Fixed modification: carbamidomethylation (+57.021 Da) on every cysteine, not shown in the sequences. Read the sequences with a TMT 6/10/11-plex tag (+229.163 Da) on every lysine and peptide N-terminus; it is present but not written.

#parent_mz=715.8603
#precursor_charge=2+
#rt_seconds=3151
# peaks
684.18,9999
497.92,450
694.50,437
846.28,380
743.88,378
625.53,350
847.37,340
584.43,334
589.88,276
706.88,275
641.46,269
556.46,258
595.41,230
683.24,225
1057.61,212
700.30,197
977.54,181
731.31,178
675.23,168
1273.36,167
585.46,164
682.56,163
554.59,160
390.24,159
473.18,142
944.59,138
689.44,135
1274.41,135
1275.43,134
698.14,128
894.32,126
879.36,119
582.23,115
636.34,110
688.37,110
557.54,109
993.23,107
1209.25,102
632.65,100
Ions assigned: b6 at 1057.61; b3-NH3 at 683.24; precursor-H2O 2+ at 706.88
Rank 1: CM[Oxidation]YPFIAQR (90%)
Modifications: oxidation on M2
Molecular formula: C61[13C]4H100N15[15N]O16S2
Calculated mass: 1429.7049 Da
Precursor mass error: +0.8 ppm
Intensity explained: 4%
Cleavages seen: 1 of 8
Protein: Retinol dehydrogenase 10 (RDH10, Q8IZV5)
Position in protein: 320-328
Organism: Homo sapiens
Precursor neutral mass: 1429.706 Da
Residues the ladder does not order: C1-I6, A7-R9

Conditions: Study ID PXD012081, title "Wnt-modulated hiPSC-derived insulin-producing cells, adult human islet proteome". The sample was taken from Homo sapiens. Conditions of this sample: run type: fraction series; material: hiPSC-derived pancreatic endocrine cells and adult pancreatic islets (mixed in TMT pool); extract: basic pH reversed-phase peptide fraction. The digesting enzyme was trypsin. Precursors were fragmented using CID; instrument: Orbitrap Fusion. Fragment tolerance: 0.5 m/z.